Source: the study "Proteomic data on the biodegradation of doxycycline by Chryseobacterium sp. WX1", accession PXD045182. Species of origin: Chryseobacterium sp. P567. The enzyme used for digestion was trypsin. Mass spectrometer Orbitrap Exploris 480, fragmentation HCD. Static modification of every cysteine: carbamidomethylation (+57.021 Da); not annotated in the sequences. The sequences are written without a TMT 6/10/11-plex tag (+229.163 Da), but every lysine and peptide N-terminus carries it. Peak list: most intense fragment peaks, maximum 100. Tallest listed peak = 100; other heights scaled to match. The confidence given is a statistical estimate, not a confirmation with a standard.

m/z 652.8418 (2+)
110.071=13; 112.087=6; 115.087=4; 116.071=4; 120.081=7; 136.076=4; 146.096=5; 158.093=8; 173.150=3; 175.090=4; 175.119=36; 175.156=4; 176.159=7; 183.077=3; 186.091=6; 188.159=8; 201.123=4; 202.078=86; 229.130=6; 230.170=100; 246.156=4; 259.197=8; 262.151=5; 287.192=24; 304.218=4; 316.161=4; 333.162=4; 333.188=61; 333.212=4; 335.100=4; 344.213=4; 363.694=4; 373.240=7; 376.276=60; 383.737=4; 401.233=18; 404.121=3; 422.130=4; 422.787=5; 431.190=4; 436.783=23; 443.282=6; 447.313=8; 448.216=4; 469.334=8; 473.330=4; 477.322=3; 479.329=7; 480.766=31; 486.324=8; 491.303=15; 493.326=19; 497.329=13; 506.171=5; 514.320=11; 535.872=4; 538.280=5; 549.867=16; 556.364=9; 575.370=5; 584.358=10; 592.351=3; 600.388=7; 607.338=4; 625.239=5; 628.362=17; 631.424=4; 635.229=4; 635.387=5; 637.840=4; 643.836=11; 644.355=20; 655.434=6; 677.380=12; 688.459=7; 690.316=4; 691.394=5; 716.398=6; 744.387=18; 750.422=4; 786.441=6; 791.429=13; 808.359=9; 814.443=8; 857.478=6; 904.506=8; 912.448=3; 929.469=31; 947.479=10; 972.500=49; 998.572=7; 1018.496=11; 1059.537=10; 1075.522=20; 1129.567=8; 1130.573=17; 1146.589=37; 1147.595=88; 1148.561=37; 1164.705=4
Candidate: GPLSCLN[Deamidated]SAR
Confidence: confident, 99%
PTMs: deamidation on N7
Molecular formula: C51[13C]4H94N15[15N]O18S
Precursor error: -5.1 ppm
Backbone bonds with an ion: 8 of 9
Measured neutral mass: 1303.669 Da
Order taken from the database: P2-L3
Fragment annotation:
175.119 y1+
246.156 y2+
333.188 y3+
448.216 y4+
808.359 y7+
1018.496 y9+
287.192 b1+
497.329 b3+
584.358 b4+
744.387 b5+
857.478 b6+
972.500 b7+
1059.537 b8+
1130.573 b9+
158.093 y1-NH3+
229.130 y2-NH3+
316.161 y3-NH3+
431.190 y4-NH3+
259.197 a1+
469.334 a3+
556.364 a4+
716.398 a5+
643.836 prec-H2O++
112.087 imm R-NH3
230.170 whole tag